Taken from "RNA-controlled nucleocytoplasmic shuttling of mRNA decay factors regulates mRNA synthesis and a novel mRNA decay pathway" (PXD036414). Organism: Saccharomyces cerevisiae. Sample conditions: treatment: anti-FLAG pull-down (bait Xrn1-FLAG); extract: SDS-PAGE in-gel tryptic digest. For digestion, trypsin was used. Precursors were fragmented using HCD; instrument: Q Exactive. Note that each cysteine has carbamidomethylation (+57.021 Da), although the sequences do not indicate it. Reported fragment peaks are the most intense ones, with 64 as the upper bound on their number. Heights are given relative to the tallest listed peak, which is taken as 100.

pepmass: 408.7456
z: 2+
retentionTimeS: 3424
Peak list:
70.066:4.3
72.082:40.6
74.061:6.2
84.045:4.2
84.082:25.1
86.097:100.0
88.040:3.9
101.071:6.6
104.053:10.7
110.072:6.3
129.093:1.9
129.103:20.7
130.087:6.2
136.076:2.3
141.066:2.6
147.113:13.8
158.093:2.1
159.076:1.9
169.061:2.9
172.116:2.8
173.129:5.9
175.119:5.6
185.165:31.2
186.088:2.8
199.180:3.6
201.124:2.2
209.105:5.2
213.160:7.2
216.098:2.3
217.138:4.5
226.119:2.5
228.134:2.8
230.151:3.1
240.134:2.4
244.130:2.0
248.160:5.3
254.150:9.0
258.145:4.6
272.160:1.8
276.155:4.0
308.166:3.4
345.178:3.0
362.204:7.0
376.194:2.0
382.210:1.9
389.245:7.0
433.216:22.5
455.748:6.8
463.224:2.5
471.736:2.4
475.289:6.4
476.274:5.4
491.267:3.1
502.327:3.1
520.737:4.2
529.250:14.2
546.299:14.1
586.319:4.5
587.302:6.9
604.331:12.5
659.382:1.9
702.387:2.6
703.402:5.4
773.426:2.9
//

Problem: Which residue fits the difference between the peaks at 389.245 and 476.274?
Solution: The gap equals 87.029 and corresponds to serine (S), which has a residue mass of 87.032.

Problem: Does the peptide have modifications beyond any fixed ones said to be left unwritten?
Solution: No, nothing to report.

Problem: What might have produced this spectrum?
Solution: LVQSLEK
Conf.: 0.99

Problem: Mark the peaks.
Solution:
Imm-V: 72.082
Imm-E-H2O: 84.045
Imm-K-NH3: 84.082
Imm-L/I: 86.097
Imm-Q: 101.071
y1-H2O: 129.103
y1-NH3: 130.087
y1: 147.113
internal SL-CO: 173.129
a2: 185.165
internal SL: 201.124
b2: 213.160
internal QS: 216.098
internal VQ: 228.134
y2-H2O: 258.145
y2: 276.155
y3: 389.245
y4: 476.274
y5-H2O: 586.319
y5-NH3: 587.302
y5: 604.331
y6: 703.402

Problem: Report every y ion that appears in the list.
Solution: y1, y2, y3, y4, y5 and y6.

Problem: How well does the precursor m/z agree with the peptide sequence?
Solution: The computed m/z is 408.7449; the error is therefore +1.7 ppm.

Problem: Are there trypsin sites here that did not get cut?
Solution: The peptide contains none.

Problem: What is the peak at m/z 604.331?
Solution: You are looking at y5 at m/z 604.331, which corresponds to the last 5 residues (QSLEK), charge 1+.